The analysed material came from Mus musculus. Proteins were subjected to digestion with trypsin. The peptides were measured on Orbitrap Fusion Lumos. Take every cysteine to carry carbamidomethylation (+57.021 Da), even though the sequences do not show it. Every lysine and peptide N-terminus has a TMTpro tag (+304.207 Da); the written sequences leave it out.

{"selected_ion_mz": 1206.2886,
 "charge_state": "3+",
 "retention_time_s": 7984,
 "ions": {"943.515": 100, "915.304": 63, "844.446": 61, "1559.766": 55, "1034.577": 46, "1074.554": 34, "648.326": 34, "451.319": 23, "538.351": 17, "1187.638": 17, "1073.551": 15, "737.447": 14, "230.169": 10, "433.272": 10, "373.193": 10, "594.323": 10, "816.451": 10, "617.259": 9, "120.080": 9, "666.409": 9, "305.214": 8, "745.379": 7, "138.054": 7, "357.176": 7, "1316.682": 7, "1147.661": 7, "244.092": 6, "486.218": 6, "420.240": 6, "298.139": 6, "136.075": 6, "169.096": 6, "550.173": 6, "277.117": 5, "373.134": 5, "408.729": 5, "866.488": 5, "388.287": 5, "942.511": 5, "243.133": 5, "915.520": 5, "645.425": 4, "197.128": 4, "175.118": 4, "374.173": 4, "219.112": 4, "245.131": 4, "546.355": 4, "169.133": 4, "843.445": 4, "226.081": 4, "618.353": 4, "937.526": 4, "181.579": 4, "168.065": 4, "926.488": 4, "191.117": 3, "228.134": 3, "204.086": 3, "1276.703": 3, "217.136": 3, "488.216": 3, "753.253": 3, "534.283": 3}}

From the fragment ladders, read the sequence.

Precursor m/z 1206.2886 at 3+ works out to 3615.844 Da neutral mass.

y ions read from the C-terminal end; the starting point is water plus a proton (19.018):
y1 451.319: +432.301 = K(+304.21)
y2 538.351: +87.032 = S
y3 666.409: +128.058 = Q
y4 737.447: +71.038 = A
y5 866.488: +129.041 = E
y6 937.526: +71.038 = A
y7 1034.577: +97.051 = P
y8 1147.661: +113.084 = L/I
y9 1276.703: +129.042 = E
Remainder from the last y ion to MH+: 2340.15 = a stretch of undetermined residues

Stepping through the b ions from the N-terminus, beginning from a proton (1.007):
b1 420.240: +419.233 = D with the terminal +304.21
b2 534.283: +114.043 = N
b3 648.326: +114.043 = N
b4 745.379: +97.053 = P
b5 844.446: +99.067 = V
b6 943.515: +99.069 = V
b7 1074.554: +131.039 = M
b8 1187.638: +113.084 = L/I
b9 1316.682: +129.044 = E
b11 1559.766: +243.084 = maybe D + Q, or E + N, or G + W; order not shown

Between the cleavages of b 1559.766 and y 1276.703, by the precursor mass: 781.39 = a stretch of undetermined residues

From these steps alone: DNNPVVMLE[243.084][781.39]ELPAEAQSK. Read L as L or I.

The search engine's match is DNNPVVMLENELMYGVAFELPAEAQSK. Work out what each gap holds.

243.084 = NE (calculated 243.086)
781.39 = LMYGVAF (calculated 781.383)
Total: 3615.845 Da calculated, 3615.844 Da from the precursor.

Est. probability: 0.99
Fragment annotation:
  120.080 imm F
  136.075 imm Y
  169.096 int PA
  169.133 int PV-CO
  191.117 int AF-CO
  197.128 int PV
  217.136 int ML-CO
  219.112 int AF
  226.081 int EN-H2O
  228.134 int GVA
  243.133 int LE
  244.092 int EN
  245.131 int ML
  277.117 int FE
  298.139 int PAE
  305.214 tag ion
  357.176 int LEN
  373.134 int ENE
  374.173 int MLE
  420.240 b1
  451.319 y1
  486.218 int LENE
  488.216 int MLEN
  534.283 b2
  538.351 y2
  648.326 b3
  666.409 y3
  737.447 y4
  745.379 b4
  816.451 a5
  844.446 b5
  866.488 y5
  915.520 a6
  926.488 b6-NH3
  937.526 y6
  943.515 b6
  1034.577 y7
  1074.554 b7
  1147.661 y8
  1187.638 b8
  1276.703 y9
  1316.682 b9
  1559.766 b11